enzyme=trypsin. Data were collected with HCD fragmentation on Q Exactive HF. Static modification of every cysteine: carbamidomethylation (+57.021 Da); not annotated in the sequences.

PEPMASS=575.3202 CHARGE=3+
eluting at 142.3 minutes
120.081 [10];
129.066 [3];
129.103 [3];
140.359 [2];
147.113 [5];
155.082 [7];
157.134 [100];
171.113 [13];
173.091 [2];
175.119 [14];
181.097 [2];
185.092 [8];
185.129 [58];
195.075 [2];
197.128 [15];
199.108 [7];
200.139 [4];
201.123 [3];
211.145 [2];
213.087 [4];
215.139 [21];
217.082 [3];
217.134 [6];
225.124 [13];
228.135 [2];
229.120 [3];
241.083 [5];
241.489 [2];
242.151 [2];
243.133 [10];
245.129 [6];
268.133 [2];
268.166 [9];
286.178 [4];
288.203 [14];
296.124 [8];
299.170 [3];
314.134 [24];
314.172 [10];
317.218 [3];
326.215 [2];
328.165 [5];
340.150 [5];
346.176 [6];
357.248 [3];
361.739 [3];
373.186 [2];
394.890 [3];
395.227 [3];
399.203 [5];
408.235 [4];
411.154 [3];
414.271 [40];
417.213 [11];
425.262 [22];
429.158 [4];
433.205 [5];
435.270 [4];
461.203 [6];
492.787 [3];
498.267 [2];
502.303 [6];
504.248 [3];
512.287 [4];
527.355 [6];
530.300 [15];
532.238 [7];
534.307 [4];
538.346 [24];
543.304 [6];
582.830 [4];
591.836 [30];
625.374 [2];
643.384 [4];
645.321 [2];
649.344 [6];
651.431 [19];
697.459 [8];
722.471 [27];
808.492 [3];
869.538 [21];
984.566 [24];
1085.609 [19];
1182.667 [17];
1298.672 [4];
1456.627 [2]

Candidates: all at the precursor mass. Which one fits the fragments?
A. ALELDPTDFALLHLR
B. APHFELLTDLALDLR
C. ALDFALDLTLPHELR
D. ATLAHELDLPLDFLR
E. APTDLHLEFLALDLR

Candidate A, ALELDPTDFALLHLR. A count of matched b and y ions gives 19 for A, 3 for B, 3 for C, 5 for D and 2 for E.

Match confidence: very strong, 99%
Peak labels:
175.119  y1 +R
288.203  y2 +L
425.262  y3 +H
538.346  y4 +L
651.431  y5 +L
326.215  y5^2+
722.471  y6 +A
361.739  y6^2+
869.538  y7 +F
435.270  y7^2+
984.566  y8 +D
492.787  y8^2+
1085.609  y9 +T
543.304  y9^2+
1182.667  y10 +P
591.836  y10^2+
649.344  y11^2+ +D
185.129  b2 +AL
314.172  b3 +E
408.235  y3-NH3
534.307  y9-H2O^2+
582.830  y10-H2O^2+
157.134  a2
286.178  a3
171.113  internal-PT-CO
181.097  internal-PT-H2O
185.092  internal-DP-CO
199.108  internal-PT
201.123  internal-LD-CO
213.087  internal-DP
215.139  internal-LE-CO
217.082  internal-TD
225.124  internal-LE-H2O
229.120  internal-LD
243.133  internal-LE
296.124  internal-DPT-H2O
314.134  internal-DPT
461.203  internal-PTDF
532.238  internal-PTDFA
645.321  internal-PTDFAL
120.081  immonium F